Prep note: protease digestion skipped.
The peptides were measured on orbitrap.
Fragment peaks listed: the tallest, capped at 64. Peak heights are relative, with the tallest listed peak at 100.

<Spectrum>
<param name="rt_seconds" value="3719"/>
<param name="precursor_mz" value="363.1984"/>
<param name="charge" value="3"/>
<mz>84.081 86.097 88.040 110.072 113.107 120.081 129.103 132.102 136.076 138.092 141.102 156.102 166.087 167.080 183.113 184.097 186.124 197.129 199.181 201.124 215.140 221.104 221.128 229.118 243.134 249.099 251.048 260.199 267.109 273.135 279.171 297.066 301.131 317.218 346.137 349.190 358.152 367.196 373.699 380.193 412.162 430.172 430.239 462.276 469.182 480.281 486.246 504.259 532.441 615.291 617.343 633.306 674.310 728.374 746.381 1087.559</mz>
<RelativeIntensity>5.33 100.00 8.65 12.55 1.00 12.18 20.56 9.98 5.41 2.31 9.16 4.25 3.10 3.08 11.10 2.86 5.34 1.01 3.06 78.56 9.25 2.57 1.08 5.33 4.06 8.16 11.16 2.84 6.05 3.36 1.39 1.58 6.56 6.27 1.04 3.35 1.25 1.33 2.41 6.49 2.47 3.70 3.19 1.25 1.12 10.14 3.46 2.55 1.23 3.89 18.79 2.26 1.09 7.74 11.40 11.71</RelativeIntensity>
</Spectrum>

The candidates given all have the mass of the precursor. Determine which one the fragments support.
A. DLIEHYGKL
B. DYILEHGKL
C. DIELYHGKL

A

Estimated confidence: 0.99
Matched peaks: [(132.102, "y1"), (260.199, "y2"), (317.218, "y3"), (480.281, "y4"), (617.343, "y5"), (746.381, "y6"), (373.699, "y6²⁺"), (430.239, "y7²⁺"), (229.118, "b2"), (462.276, "y4-H2O"), (728.374, "y6-H2O"), (88.040, "a1"), (201.124, "a2"), (186.124, "int. GK"), (215.140, "int. IE-CO"), (243.134, "int. IE"), (249.099, "int. EH-H2O"), (267.109, "int. EH"), (273.135, "int. HY-CO"), (301.131, "int. HY"), (349.190, "int. YGK"), (358.152, "int. HYG"), (380.193, "int. IEH"), (412.162, "int. EHY-H2O"), (430.172, "int. EHY"), (486.246, "int. HYGK"), (84.081, "immonium K-NH3"), (86.097, "immonium L/I"), (110.072, "immonium H"), (136.076, "immonium Y")]